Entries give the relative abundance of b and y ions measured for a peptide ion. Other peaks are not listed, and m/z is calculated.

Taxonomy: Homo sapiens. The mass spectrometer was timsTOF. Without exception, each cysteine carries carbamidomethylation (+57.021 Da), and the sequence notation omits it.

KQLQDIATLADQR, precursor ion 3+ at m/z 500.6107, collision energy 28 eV
303.1775 361 y(2)
418.2045 565 y(3)
489.2416 999 y(4)
498.3035 287 b(4)
602.3256 578 y(5)
613.3304 748 b(5)
686.3650 194 y(12)++
703.3734 849 y(6)
726.4145 100 b(6)
774.4105 511 y(7)
797.4516 254 b(7)
898.4993 157 b(8)
1197.6473 164 b(11)

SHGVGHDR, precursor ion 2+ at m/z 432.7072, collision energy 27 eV
225.0982 999 b(2)
282.1197 762 b(3)
427.2048 593 y(3)
484.2263 796 y(4)
583.2947 576 y(5)
640.3162 694 y(6)

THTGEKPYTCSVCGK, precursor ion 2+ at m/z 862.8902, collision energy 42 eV
526.2256 394 b(5)
550.2654 454 y(5)
654.3206 651 b(6)
710.2960 711 y(6)
811.3437 681 y(7)
1071.4598 999 y(9)
1199.5547 833 y(10)
1385.6188 318 y(12)

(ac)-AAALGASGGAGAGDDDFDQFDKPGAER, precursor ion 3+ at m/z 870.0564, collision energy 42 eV
256.1292 590 b(3)
329.1876 770 y(6)++
369.2133 590 b(4)
375.1987 475 y(3)
426.2347 704 b(5)
432.2201 442 y(4)
497.2718 622 b(6)
524.2645 82 y(9)++
529.2729 720 y(5)
584.3038 336 b(7)
655.3122 679 y(11)++
657.3679 581 y(6)
698.3468 737 b(9)
769.3839 221 b(10)
772.3948 344 y(7)
826.4053 991 b(11)
856.3633 696 y(15)++
891.8819 565 y(16)++
919.4632 590 y(8)
920.3926 467 y(17)++
955.9112 778 y(18)++
984.4219 999 y(19)++
1012.9327 500 y(20)++
1047.5217 598 y(9)
1056.4487 213 y(21)++
1091.9673 786 y(22)++
1120.4780 720 y(23)++
1162.5487 221 y(10)
1177.0200 336 y(24)++

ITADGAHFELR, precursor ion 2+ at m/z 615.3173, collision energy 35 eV
215.1390 131 b(2)
288.2030 423 y(2)
401.2031 23 b(4)
417.2456 200 y(3)
458.2245 119 b(5)
529.2617 101 b(6)
564.3140 980 y(4)
666.3206 113 b(7)
701.3729 296 y(5)
772.4100 257 y(6)
813.3890 303 b(8)
829.4315 999 y(7)
942.4316 83 b(9)
944.4584 951 y(8)
1015.4955 620 y(9)
1055.5156 115 b(10)
1116.5432 170 y(10)

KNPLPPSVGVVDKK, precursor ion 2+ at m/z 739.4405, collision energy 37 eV
275.2078 999 y(2)
453.2820 758 b(4)
550.3348 911 b(5)
744.4614 450 y(7)
831.4935 274 y(8)
833.4880 362 b(8)
928.5462 505 y(9)
989.5778 121 b(10)
1025.5990 680 y(10)
1138.6830 648 y(11)
1235.7358 439 y(12)

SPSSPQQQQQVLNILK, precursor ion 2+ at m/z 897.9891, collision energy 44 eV
359.1561 534 b(4)
373.2809 883 y(3)
456.2089 755 b(5)
487.3239 476 y(4)
600.4079 813 y(5)
699.4763 999 y(6)
712.3260 105 b(7)
840.3846 813 b(8)
968.4432 639 b(9)
1083.6521 743 y(9)
1096.5018 314 b(10)
1195.5702 383 b(11)
1436.8220 232 y(12)
1523.8540 500 y(13)

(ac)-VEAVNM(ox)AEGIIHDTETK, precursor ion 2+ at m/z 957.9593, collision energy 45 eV
248.1605 387 y(2)
478.2508 477 y(4)
593.2777 315 y(5)
730.3366 666 y(6)
843.4207 630 y(7)
1013.5262 999 y(9)
1142.5688 306 y(10)
1213.6060 648 y(11)

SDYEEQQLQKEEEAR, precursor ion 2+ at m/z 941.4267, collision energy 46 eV
495.1722 624 b(4)
633.2839 864 y(5)
752.2733 479 b(6)
761.3788 999 y(6)
880.3319 978 b(7)
889.4374 385 y(7)
1002.5214 479 y(8)
1121.4746 219 b(9)
1130.5801 562 y(9)
1258.6385 479 y(10)
1387.6812 270 y(11)

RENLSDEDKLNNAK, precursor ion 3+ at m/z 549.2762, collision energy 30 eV
358.1721 308 b(6)++
400.1939 701 b(3)
446.2358 223 y(4)
513.2780 282 b(4)
559.3198 313 y(5)
600.3100 404 b(5)
600.7964 207 b(10)++
657.8179 478 b(11)++
715.3369 999 b(6)
750.3578 409 b(13)++
802.4418 404 y(7)
844.3795 420 b(7)
959.4065 393 b(8)
1046.5112 181 y(9)

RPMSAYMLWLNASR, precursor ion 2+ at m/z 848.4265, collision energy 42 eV
447.2310 519 y(4)
472.2337 567 b(4)
543.2708 424 b(5)
560.3151 999 y(5)
706.3341 368 b(6)
746.3944 512 y(6)
837.3746 440 b(7)
859.4785 192 y(7)
950.4587 368 b(8)
990.5189 583 y(8)
1136.5380 320 b(9)
1249.6221 647 b(10)
1311.6514 616 y(11)
1539.7446 352 y(13)